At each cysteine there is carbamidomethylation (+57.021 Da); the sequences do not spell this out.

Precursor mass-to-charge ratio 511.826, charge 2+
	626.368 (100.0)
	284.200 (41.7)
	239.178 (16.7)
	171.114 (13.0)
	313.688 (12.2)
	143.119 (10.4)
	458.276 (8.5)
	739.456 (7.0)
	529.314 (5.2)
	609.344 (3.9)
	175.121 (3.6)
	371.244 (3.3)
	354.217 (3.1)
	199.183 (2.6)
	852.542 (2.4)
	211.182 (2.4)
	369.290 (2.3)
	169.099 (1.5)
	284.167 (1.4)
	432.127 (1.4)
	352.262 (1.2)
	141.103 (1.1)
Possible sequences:
#1 GLLLPASPVR (99%)
Mods: none; Elemental formula: C47H83N13O12; Calculated monoisotopic mass: 1021.6284 Da; Intensity explained: 89%; Backbone bonds with an ion: 7 of 9; From protein: PPP2R1A-PPP2R2A-interacting phosphatase regulator 1 (PABIR1, Q96E09); Species: Homo sapiens; Neutral mass: 1021.637 Da; Order taken from the database: G1-L2, P8-V9
Explained peaks: 141.103 is int(PA-CO), 143.119 is a2, 169.099 is int(PA), 171.114 is b2, 175.121 is y1, 284.200 is b3, 313.688 is y6++, 354.217 is y3-NH3, 371.244 is y3, 458.276 is y4, 529.314 is y5, 609.344 is y6-NH3, 626.368 is y6, 739.456 is y7, 852.542 is y8

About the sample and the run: The origin of the sample is Homo sapiens. The fragments were produced by HCD.